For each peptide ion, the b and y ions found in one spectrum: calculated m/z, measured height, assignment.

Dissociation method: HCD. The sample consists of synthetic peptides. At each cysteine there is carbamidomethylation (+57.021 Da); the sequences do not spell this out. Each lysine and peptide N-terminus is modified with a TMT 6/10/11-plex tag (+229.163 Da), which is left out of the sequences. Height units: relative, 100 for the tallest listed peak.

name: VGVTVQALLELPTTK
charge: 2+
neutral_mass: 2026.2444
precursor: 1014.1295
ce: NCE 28
peak_mz	rel. int. (%)	Annotation
329.24	18.99	b1+
376.28	20.00	y1+
386.26	6.00	b2+
477.32	8.00	y2+
485.33	22.00	b3+
586.38	17.00	b4+
675.42	100.00	y4+
685.44	28.00	b5+
788.51	40.99	y5+
813.50	24.00	b6+
850.01	2.00	y14++
884.54	26.00	b7+
917.55	29.00	y6+
997.62	27.00	b8+
1030.63	24.00	y7+
1110.71	24.00	b9+
1143.72	18.99	y8+
1214.76	17.00	y9+
1239.75	37.01	b10+
1342.81	18.99	y10+
1352.84	46.00	b11+
1441.88	6.00	y11+
1542.93	7.00	y12+
1699.02	5.00	y14+
//

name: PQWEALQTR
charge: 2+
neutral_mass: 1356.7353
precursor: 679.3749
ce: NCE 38
peak_mz	rel. int. (%)	Annotation
175.12	100.00	y1+
276.17	15.00	y2+
327.22	4.00	b1+
404.23	14.00	y3+
455.28	60.01	b2+
517.31	13.00	y4+
588.35	60.99	y5+
641.36	32.01	b3+
717.39	22.00	y6+
770.40	79.98	b4+
841.44	99.02	b5+
903.47	31.01	y7+
954.52	52.00	b6+
1031.53	15.00	y8+
1082.58	21.00	b7+
//

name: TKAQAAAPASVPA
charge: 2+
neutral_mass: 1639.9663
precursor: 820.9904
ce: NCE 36
peak_mz	rel. int. (%)	Annotation
187.11	43.99	y2+
286.18	2.00	y3+
515.33	40.99	b6++
541.30	2.00	y6+
550.85	100.00	b7++
599.37	8.00	b8++
634.89	32.01	b9++
678.41	34.01	b10++
688.48	2.00	b2+
727.94	2.00	b11++
759.51	2.00	b3+
887.57	4.00	b4+
958.61	8.00	b5+
1029.65	18.99	b6+
1100.68	29.00	b7+
1268.77	3.00	b9+
1355.80	7.00	b10+
1454.87	3.00	b11+
//

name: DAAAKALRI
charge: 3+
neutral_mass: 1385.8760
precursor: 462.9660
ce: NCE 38
peak_mz	rel. int. (%)	Annotation
132.10	4.00	y1+
288.20	6.00	y2+
345.20	25.00	b1+
401.29	2.00	y3+
415.29	2.00	y5++
416.23	14.00	b2+
450.81	4.00	y6++
458.29	85.99	b5++
472.32	4.00	y4+
486.33	4.00	y7++
487.27	23.00	b3+
493.81	100.00	b6++
521.85	46.00	y8++
550.35	56.01	b7++
//

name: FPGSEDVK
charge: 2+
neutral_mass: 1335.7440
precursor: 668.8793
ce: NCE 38
peak_mz	rel. int. (%)	Annotation
376.28	37.01	y1+
377.24	100.00	b1+
474.29	3.00	b2+
475.34	64.99	y2+
480.76	14.00	y7++
531.31	4.00	b3+
590.37	17.00	y3+
618.34	2.00	b4+
719.41	5.00	y4+
747.39	5.00	b5+
806.45	11.00	y5+
862.41	29.00	b6+
863.47	20.00	y6+
960.52	100.00	y7+
//

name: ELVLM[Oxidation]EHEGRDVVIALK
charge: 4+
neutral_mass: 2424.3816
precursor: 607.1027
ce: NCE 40
peak_mz	rel. int. (%)	Annotation
245.18	2.00	y2++
359.21	23.00	b1+
376.28	100.00	y1+
472.30	48.00	b2+
489.36	64.99	y2+
518.93	28.00	b11+++
551.95	7.00	b12+++
560.40	83.98	y3+
571.37	68.99	b3+
584.98	2.00	b13+++
600.39	13.00	y9++
664.91	11.00	y10++
673.48	30.00	y4+
684.45	34.01	b4+
733.44	15.00	y11++
772.55	6.00	y5+
777.89	22.00	b11++
797.96	7.00	y12++
827.43	11.00	b12++
831.48	18.01	b5+
871.62	4.00	y6+
876.96	7.00	b13++
960.53	5.00	b6+
//